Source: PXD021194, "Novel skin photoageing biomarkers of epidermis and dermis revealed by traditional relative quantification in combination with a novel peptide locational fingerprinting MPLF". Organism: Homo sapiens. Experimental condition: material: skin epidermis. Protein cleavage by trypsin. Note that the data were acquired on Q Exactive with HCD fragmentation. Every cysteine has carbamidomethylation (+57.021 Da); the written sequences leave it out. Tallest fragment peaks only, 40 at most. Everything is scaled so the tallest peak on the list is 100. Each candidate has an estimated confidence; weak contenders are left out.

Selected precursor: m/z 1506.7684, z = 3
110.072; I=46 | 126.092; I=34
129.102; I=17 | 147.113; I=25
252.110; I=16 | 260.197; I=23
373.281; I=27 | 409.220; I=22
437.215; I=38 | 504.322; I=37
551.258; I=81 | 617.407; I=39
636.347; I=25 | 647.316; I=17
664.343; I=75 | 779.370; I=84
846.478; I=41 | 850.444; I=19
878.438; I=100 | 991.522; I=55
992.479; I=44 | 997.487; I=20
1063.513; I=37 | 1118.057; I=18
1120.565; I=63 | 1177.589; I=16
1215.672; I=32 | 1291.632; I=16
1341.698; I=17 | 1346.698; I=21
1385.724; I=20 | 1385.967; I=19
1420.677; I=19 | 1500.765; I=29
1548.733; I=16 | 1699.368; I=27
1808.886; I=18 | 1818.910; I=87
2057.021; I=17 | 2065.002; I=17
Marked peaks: nothing assigned
Shortlist: unidentified
Measured neutral mass: 4517.283 Da